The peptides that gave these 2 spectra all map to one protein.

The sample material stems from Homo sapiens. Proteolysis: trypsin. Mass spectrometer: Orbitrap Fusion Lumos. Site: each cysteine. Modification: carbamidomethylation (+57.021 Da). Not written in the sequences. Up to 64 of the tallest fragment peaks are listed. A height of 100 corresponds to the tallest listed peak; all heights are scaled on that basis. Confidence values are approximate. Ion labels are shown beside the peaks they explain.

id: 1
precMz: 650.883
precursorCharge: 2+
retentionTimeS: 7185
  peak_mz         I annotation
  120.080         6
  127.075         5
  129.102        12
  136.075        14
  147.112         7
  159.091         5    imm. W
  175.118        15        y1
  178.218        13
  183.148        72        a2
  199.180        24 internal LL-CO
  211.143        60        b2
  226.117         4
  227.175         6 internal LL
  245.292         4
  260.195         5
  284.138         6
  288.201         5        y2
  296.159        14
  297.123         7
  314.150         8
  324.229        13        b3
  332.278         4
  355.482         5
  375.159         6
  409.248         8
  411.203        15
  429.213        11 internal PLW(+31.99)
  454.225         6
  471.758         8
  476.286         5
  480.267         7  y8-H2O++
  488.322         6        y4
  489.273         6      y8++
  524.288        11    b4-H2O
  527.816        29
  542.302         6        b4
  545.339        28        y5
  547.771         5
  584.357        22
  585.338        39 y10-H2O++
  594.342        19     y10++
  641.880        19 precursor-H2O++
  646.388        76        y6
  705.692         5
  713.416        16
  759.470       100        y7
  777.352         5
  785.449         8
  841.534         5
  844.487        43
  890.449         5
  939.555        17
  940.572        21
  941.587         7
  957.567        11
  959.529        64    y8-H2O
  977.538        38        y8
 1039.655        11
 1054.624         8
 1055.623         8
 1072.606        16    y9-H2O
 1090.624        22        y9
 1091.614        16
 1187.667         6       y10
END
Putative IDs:
1. IPLW(+31.99)LTGSLLR | 0.90

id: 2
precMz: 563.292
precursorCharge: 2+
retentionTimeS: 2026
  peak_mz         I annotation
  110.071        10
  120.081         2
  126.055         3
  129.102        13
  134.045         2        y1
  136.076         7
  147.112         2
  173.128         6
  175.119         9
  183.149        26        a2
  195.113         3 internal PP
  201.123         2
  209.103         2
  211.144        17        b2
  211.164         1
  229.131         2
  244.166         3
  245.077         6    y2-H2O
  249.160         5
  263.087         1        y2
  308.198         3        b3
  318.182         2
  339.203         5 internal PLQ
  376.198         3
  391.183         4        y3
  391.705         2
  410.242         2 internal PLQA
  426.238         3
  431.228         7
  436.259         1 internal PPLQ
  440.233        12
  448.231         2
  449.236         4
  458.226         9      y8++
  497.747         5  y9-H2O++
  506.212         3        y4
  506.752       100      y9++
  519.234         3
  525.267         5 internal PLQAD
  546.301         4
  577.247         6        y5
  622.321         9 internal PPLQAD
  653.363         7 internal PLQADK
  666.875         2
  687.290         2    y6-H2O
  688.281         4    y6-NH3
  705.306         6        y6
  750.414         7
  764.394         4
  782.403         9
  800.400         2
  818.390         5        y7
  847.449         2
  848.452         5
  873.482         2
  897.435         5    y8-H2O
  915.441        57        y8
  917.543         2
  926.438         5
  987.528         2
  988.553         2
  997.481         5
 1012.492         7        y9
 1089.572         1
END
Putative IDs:
1. IPPLQADKED | 0.99

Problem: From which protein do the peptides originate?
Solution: Retinoid isomerohydrolase (RPE65, Q16518).

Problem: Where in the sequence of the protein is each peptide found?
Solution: IPLWLTGSLLR (34-44), IPPLQADKED (209-218).

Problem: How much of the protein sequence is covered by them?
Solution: The sequence coverage is 21 of 533 residues, equal to 4%.